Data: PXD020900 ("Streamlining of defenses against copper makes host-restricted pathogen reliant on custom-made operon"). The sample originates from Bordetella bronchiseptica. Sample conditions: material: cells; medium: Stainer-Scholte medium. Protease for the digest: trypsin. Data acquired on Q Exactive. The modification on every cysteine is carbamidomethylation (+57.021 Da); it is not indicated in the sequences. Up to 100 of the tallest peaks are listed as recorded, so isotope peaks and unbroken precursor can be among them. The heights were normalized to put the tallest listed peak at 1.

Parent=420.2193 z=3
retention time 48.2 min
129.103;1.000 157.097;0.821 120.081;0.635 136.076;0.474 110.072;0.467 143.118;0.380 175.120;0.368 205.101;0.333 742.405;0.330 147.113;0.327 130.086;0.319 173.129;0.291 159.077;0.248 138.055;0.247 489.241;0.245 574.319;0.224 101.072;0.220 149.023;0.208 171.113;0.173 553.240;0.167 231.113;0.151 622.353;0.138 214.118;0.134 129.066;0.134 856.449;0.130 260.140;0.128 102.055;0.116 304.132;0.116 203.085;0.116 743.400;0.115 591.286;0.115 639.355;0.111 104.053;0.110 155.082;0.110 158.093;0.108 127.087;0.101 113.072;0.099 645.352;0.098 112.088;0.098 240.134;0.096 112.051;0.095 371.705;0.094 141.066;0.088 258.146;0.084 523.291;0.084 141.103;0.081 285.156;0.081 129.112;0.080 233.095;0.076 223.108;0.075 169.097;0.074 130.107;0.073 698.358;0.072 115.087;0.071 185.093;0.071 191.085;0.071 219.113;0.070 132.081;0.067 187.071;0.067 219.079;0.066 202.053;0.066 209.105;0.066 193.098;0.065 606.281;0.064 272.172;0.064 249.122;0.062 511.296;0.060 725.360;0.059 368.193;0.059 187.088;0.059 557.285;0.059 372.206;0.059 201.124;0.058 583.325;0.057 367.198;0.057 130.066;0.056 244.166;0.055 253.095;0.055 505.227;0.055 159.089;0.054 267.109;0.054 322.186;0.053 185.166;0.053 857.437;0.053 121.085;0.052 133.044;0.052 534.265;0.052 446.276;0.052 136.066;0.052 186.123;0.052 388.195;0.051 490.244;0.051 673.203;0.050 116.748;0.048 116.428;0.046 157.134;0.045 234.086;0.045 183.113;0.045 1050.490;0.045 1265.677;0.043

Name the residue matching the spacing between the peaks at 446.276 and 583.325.
The two peaks differ by 137.049; this matches histidine (H), residue mass 137.059.

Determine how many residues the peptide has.
Peptide length = 11 residues.

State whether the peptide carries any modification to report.
No, there is none to report.

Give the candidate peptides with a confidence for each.
  GVFEKDHALSR - high

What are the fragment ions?
129.103 a2, 157.097 b2, 120.081 immonium F, 110.072 immonium H, 175.120 y1, 102.055 immonium E, 158.093 y1-NH3, 112.088 immonium R-NH3, 129.112 immonium R, 698.358 y6, 368.193 y9 3+, 583.325 y5, 322.186 internal HAL, 121.085 immonium F M+1, 534.265 b10-NH3 2+, 446.276 y4